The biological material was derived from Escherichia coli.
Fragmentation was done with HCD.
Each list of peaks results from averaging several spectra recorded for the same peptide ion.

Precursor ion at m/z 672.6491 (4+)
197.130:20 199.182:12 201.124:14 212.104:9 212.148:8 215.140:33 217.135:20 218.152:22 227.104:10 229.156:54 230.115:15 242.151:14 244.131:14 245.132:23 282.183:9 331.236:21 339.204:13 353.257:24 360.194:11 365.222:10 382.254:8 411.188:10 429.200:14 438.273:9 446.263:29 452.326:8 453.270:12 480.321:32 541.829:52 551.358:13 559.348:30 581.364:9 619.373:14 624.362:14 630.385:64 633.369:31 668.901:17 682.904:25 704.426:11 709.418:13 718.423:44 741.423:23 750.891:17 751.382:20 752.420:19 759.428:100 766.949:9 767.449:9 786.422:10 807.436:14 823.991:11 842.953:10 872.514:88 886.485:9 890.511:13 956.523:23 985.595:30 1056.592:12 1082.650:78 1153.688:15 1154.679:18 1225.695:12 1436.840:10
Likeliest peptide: GLPLGLVTNKPTPFVAPLLEALDIAK
Reliability: 0.99
PTMs: none
Chemical formula: C127H211N29O34
Theoretical neutral mass: 2686.5673 Da
Share of listed intensity explained: 57%
Bond coverage: 13 of 25
From protein: Phosphoglycolate phosphatase (gph, P32662)
Location: 127-152
Annotation:
197.130 20 ?
199.182 12 ?
201.124 14 y2-NH3
212.104 9 ?
212.148 8 ?
215.140 33 ?
217.135 20 internal PF-CO
218.152 22 y2
227.104 10 ?
229.156 54 ?
230.115 15 ?
242.151 14 ?
244.131 14 ?
245.132 23 internal PF
282.183 9 internal APL
331.236 21 y3
339.204 13 ?
353.257 24 ?
360.194 11 ?
365.222 10 ?
382.254 8 ?
411.188 10 ?
429.200 14 internal EALD
438.273 9 b5
446.263 29 y4
452.326 8 ?
453.270 12 internal PLLE
480.321 32 internal PLGLV
541.829 52 y10^2
551.358 13 b6
559.348 30 y5
581.364 9 internal PLGLVT
619.373 14 ?
624.362 14 ?
630.385 64 y6
633.369 31 ?
668.901 17 ?
682.904 25 ?
704.426 11 ?
709.418 13 b14-H2O^2
718.423 44 b14^2
741.423 23 y7-H2O
750.891 17 ?
751.382 20 ?
752.420 19 ?
759.428 100 y7
766.949 9 ?
767.449 9 ?
786.422 10 ?
807.436 14 ?
823.991 11 ?
842.953 10 ?
872.514 88 y8
886.485 9 ?
890.511 13 ?
956.523 23 ?
985.595 30 y9
1056.592 12 ?
1082.650 78 y10
1153.688 15 y11
1154.679 18 y11 isotope
1225.695 12 ?
1436.840 10 ?